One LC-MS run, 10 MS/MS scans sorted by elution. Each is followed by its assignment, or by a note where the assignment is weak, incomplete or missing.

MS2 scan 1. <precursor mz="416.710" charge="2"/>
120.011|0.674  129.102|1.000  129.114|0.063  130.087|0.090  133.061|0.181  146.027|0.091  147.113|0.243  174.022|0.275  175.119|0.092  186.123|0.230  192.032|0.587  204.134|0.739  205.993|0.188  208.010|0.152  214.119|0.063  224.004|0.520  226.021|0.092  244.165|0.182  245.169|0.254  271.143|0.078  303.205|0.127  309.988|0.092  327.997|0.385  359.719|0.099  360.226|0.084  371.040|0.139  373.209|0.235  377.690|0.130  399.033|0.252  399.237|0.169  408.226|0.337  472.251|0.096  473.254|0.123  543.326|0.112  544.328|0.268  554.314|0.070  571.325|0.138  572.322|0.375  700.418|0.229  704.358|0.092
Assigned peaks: nothing assigned
Match: unknown
Neutral mass: 831.405 Da

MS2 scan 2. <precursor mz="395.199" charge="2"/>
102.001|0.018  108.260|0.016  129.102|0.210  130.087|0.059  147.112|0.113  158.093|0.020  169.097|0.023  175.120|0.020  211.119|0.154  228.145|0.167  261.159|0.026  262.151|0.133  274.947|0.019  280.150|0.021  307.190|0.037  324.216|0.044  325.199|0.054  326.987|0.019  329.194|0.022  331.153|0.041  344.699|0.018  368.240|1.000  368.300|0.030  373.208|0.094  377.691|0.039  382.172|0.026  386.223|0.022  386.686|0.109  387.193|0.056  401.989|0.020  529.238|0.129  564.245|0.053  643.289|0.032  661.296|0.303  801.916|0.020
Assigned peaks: nothing assigned
Match: no confident match
Neutral mass: 788.383 Da

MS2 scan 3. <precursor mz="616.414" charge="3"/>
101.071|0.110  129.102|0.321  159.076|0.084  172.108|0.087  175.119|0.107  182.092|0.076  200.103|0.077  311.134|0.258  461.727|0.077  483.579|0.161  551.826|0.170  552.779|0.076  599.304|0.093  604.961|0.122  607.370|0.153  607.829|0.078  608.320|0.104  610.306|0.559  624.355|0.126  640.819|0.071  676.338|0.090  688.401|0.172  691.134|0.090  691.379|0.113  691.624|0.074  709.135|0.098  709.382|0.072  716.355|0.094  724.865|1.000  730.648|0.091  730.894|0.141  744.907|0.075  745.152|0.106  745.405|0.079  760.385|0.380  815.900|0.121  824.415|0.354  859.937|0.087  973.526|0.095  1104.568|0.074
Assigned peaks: nothing assigned
Match: none found
Neutral mass: 1846.220 Da

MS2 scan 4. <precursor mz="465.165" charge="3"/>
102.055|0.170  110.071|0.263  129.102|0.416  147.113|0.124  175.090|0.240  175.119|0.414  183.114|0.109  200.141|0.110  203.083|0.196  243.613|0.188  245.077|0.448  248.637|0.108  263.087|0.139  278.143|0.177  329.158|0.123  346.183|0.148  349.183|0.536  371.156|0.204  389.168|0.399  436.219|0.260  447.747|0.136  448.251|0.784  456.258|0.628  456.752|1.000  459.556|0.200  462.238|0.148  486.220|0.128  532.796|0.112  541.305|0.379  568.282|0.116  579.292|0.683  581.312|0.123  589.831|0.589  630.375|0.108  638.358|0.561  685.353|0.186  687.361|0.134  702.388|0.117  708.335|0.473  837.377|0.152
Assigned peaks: nothing assigned
Match: not identified
Neutral mass: 1392.473 Da

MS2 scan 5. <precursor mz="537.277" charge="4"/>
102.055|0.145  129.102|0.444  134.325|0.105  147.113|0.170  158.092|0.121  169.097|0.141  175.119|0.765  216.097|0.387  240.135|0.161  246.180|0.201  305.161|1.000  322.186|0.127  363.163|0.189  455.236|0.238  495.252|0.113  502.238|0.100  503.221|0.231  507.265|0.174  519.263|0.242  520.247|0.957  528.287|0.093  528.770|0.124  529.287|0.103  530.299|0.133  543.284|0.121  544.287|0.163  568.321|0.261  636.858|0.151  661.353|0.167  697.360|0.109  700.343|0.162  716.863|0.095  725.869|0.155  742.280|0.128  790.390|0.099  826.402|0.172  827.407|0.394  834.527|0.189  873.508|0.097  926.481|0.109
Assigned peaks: nothing assigned
Match: unknown
Neutral mass: 2145.079 Da

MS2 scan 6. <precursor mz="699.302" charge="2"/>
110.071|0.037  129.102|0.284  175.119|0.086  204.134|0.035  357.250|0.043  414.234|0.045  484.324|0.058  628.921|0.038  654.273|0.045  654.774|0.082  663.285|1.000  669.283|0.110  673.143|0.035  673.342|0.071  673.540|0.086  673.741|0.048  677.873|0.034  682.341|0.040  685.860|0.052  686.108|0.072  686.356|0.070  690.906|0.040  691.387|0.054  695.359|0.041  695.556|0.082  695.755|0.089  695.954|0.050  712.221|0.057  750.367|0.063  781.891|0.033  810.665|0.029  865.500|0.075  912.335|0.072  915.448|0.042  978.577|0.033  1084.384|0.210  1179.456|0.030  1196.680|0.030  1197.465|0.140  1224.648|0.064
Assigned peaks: nothing assigned
Match: no confident match
Neutral mass: 1396.589 Da

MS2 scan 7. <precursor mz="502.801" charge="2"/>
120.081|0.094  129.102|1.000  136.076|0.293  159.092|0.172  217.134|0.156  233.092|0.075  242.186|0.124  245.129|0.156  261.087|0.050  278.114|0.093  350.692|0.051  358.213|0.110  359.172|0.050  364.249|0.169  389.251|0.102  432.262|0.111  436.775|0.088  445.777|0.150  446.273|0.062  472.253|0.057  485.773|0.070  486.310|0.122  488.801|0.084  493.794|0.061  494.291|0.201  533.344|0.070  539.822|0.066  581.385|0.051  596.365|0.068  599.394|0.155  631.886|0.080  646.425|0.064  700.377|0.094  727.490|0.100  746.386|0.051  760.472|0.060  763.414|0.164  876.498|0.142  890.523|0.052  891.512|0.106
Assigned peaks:
389.251 → y4
486.310 → y5
876.498 → y9
129.102 → y1-H2O
493.794 → precursor-H2O^2
494.291 → precursor-NH3^2
Match: KGHPVPGGKK, medium
Neutral mass: 1003.587 Da

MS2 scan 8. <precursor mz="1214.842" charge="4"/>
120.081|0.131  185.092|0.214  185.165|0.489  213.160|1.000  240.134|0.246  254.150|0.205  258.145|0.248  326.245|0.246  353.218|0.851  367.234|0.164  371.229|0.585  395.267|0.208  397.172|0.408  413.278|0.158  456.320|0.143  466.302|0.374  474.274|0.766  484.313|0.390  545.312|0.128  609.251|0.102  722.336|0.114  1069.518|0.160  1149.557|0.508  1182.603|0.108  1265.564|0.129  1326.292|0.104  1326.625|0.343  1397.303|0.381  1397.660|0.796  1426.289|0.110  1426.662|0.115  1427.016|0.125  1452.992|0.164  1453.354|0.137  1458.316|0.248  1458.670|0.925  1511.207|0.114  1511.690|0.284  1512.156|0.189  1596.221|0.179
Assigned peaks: nothing assigned
Match: unassigned
Neutral mass: 4855.339 Da

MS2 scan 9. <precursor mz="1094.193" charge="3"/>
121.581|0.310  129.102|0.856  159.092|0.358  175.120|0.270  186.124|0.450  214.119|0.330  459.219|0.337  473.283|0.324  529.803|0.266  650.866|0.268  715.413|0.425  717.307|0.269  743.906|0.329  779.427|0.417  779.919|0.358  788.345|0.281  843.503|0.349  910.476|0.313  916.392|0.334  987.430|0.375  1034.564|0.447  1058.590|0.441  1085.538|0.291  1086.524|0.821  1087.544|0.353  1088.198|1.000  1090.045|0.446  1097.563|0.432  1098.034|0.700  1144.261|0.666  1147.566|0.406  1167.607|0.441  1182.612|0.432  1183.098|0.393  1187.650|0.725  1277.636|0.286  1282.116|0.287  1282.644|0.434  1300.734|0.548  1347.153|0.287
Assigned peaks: nothing assigned
Match: unidentified
Neutral mass: 3279.557 Da

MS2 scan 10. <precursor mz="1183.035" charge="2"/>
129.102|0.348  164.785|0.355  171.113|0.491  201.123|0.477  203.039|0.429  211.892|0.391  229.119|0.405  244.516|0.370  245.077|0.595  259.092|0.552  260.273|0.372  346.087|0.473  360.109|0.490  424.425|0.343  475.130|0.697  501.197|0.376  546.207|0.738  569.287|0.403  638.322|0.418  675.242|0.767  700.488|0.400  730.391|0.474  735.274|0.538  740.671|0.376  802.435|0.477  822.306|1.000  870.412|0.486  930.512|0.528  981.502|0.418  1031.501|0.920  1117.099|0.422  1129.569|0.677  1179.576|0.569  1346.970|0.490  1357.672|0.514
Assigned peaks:
735.274 → y6
822.306 → y7
171.113 → b2
1129.569 → b12
1357.672 → b14
259.092 → y2-H2O
475.130 → internal DDDE
Match: VALGFAGGQNDVDLSVSLDDDEE, low
Neutral mass: 2364.055 Da

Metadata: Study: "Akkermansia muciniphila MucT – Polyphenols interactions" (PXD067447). The specimen is from Akkermansia muciniphila ATCC BAA-835. Recorded for this sample: strain: MucT (ATCC BAA-835); material: cells; medium: basal medium; treatment: vehicle control; time: 21 h. The proteins underwent trypsin digestion. Acquired on Orbitrap Exploris 480 with HCD.